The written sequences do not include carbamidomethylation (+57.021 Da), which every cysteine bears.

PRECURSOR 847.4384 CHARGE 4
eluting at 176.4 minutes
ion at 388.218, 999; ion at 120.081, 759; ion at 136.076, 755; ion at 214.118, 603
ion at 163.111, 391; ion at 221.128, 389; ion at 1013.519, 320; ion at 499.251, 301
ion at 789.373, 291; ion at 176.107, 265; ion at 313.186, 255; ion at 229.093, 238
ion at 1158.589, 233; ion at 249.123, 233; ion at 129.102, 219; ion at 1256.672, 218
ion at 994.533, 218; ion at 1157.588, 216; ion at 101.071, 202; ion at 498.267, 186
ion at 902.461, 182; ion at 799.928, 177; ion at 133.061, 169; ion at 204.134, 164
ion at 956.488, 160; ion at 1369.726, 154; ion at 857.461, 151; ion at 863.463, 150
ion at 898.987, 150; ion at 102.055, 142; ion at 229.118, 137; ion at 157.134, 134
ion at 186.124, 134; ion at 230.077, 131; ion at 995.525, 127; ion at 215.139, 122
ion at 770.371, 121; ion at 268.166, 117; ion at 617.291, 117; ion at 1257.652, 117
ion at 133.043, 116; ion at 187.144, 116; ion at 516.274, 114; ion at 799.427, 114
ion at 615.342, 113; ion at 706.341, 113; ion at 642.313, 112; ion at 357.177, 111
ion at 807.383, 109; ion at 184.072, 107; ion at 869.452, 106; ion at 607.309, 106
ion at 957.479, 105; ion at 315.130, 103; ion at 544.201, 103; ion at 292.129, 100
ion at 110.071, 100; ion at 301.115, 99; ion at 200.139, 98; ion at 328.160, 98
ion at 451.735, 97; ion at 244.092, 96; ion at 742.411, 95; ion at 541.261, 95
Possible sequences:
  FTGSELATLVNNLNDAQDIIVYHELVQPSGK as its M+1 isotope (highly likely)
Molecular formula: C150H237N39O50
Calculated monoisotopic mass: 3384.7201 Da
From protein: Very low-density lipoprotein receptor (VLDLR, P98155)
Location: 673-703
Protein's organism: Homo sapiens
Observed mass: 3385.724 Da (M+1 peak)
Annotated peaks: Q immonium at 101.071, E immonium at 102.055, H immonium at 110.071, F immonium at 120.081, y1-H2O+ at 129.102, Y immonium at 136.076, y2-H2O+ at 186.124, int TL-CO at 187.144, y2+ at 204.134, int VN at 214.118, int TL at 215.139, a2+ at 221.128, int NN at 229.093, int DI at 229.118, int ND at 230.077, int QD at 244.092, b2+ at 249.123, int NDA at 301.115, int DAQ at 315.130, int VNN at 328.160, int QDI at 357.177, y4+ at 388.218, y5-H2O+ at 498.267, y5-NH3+ at 499.251, y5+ at 516.274, y6+ at 615.342, b6-H2O+ at 617.291, b7+ at 706.341, b8-H2O+ at 789.373, y14++ at 799.427, y14++ 13C at 799.928, b8+ at 807.383, y8+ at 857.461, y15++ at 863.463, y16++ at 898.987, b9-H2O+ at 902.461, y17++ at 956.488, y9+ at 994.533, y18++ at 1013.519, y10+ at 1157.588, y10+ 13C at 1158.589, y11+ at 1256.672, y12+ at 1369.726

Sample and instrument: Organism: Homo sapiens. Protein cleavage by trypsin. Peptides were fragmented with HCD.